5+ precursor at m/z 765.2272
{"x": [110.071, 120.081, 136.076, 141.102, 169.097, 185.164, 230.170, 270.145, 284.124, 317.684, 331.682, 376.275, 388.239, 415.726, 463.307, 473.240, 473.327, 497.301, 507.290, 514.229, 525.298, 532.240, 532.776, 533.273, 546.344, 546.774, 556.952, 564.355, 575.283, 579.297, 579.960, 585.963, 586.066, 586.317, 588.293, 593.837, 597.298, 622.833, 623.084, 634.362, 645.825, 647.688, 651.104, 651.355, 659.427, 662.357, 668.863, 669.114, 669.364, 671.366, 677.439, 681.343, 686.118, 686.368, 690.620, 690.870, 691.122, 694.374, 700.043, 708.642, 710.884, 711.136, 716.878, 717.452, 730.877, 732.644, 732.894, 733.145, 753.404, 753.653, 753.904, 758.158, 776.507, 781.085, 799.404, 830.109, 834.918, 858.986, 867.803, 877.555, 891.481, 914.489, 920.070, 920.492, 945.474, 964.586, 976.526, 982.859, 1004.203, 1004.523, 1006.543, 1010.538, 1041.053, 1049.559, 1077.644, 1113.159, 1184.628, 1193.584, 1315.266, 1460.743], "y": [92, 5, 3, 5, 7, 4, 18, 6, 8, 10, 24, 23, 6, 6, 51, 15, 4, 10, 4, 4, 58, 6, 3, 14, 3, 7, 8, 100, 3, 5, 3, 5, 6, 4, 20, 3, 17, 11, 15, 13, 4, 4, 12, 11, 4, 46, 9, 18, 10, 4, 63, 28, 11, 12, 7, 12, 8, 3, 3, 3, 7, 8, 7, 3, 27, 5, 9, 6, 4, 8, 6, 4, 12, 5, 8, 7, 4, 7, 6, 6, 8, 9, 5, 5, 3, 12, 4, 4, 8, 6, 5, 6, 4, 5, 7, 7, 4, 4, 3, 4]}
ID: (+229.16)-ASHHPADFTPAVHASLDK(+229.16)FLASVSTVLTSK(+229.16)
ID confidence: 50%
Other candidates: (+229.16)-ASHHPADFTPAVHASLDK(+229.16)FIASVSTVLTSK(+229.16) [50%]
Peak labels for the first candidate:
- immonium H, 110.071
- immonium F, 120.081
- internal-PA-28, 141.102
- internal-PA, 169.097
- tag ion, 230.170
- internal-TPA, 270.145
- internal-PAD, 284.124
- b4^2, 331.682
- y1, 376.275
- b2, 388.239
- b6^2, 415.726
- y2, 463.307
- b7^2, 473.240
- a3, 497.301
- b3-18, 507.290
- b3, 525.298
- internal-PADFT, 532.240
- b13^3, 533.273
- y3-18, 546.344
- b8^2, 546.774
- b14^3, 556.952
- y3, 564.355
- b15^3, 585.963
- b9-18^2, 588.293
- b9^2, 597.298
- a4, 634.362
- b10^2, 645.825
- y4-18, 659.427
- b4, 662.357
- y4, 677.439
- b11^2, 681.343
- b12^2, 730.877
- y5, 776.507
- b18^3, 781.085
- b13^2, 799.404
- b19^3, 830.109
- b14^2, 834.918
- b20^3, 867.803
- y6, 877.555
- b21^3, 891.481
- y13^2, 920.070
- b22^3, 920.492
- b7, 945.474
- y7, 964.586
- y16^2, 1077.644
- y17^2, 1113.159
- b9, 1193.584
- y21^2, 1315.266
- b12, 1460.743

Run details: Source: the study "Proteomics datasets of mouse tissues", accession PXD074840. Sample organism: Mus musculus. Conditions of this sample: strain: C57BL/6N; sex: male and female mixed in TMT set. The protease used was trypsin. Precursors were fragmented using HCD; instrument: Orbitrap Exploris 240.